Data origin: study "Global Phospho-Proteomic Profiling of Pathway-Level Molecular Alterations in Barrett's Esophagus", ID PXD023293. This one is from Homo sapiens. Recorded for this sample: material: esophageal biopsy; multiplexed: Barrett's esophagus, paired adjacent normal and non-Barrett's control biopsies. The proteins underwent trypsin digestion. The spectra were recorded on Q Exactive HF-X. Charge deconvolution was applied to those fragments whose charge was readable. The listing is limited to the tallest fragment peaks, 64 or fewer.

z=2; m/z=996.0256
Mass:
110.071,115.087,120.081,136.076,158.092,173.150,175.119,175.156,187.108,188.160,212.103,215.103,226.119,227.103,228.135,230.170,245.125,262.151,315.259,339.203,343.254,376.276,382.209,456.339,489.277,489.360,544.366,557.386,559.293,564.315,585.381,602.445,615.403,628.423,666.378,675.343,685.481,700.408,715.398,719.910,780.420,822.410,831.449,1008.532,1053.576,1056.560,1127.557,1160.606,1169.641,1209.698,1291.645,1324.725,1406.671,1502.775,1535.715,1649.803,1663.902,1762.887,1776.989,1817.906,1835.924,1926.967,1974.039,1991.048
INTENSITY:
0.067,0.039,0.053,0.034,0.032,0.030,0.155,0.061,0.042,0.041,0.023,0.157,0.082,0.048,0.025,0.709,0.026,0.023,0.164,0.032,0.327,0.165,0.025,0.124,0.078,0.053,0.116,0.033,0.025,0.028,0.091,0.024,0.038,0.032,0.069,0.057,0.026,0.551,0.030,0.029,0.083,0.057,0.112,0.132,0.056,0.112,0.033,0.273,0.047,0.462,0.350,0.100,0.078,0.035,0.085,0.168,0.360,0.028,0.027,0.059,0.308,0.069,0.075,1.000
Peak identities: 120.08 (immonium F), 158.09 (y1-NH3), 175.12 (y1), 230.17 (tag ion), 245.13 (y2-NH3), 262.15 (y2), 315.26 (a1), 339.20 (internal PQI), 343.25 (b1), 456.34 (b2), 489.28 (y4), 557.39 (a3), 585.38 (b3), 675.34 (y6), 700.41 (b4), 822.41 (y7), 831.45 (b5), 1056.56 (b7), 1160.61 (y10), 1169.64 (b8), 1291.65 (y11), 1406.67 (y12), 1502.78 (b11), 1535.72 (y13), 1991.05 (precursor)
Rank 1: [+229.1629]-LLEDMPQIFGEQVSR (confident)
Mods: a TMT 6/10/11-plex tag on the N-terminus; Theoretical neutral mass: 1990.0397 Da; Intensity explained: 59%; Protein: BTB/POZ domain-containing protein KCTD14 (KCTD14, Q9BQ13); Protein positions: 121-135; Organism: Homo sapiens; Measured neutral mass: 1990.037 Da; Stretches of unproven order: P6-Q7, G10-E11, Q12-V13